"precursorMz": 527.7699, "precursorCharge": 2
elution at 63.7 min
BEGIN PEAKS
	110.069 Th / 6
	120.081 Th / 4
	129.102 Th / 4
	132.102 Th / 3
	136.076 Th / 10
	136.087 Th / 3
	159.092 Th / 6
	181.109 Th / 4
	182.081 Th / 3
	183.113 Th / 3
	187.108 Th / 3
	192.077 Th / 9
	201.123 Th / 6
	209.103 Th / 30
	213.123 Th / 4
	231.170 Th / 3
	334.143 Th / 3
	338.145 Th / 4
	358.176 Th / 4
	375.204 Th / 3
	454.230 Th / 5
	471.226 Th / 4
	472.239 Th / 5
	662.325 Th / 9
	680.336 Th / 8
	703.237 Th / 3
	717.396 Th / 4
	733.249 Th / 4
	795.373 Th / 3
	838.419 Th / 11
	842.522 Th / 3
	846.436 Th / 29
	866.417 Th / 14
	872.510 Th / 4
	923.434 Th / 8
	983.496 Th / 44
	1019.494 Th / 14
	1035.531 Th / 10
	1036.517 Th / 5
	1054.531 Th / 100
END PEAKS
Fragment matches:
mz,ion
110.07,immonium H
132.10,y1
159.09,immonium W
181.11,a2
209.10,b2
338.15,b3
375.20,y3
472.24,EDKV internal
662.33,b6-H2O
680.34,b6
717.40,y6
838.42,a7
846.44,y7
866.42,b7
923.43,b8
983.50,y8
1054.53,prec
Best candidate: AHEDKVWGL
ID confidence: almost certain, 99%
Alternative assignments: none in contention
Molecular formula: C48H71N13O14
Mass error: +0.9 ppm
Share of listed intensity explained: 72%
Bonds covered: 6 of 8
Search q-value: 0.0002
Precursor neutral mass: 1053.525 Da
Order not fixed by the main ion series: D4-V6

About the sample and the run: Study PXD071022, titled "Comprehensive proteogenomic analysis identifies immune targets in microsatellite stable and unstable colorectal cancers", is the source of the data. The biological source of the sample is Homo sapiens. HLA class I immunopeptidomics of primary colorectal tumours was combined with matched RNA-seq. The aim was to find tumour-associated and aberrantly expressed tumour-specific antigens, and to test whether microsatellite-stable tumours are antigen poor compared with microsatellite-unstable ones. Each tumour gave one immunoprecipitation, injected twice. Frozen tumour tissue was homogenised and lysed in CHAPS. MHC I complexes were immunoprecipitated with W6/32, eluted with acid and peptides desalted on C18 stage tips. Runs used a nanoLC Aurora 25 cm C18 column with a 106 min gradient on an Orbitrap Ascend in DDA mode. The sample: material: primary tumor tissue (colon); clinical group: colorectal adenocarcinoma; extract: HLA class I peptides (W6/32 immunoprecipitation). Prep note: protease digestion skipped. Mass spectrometer used: Orbitrap Ascend.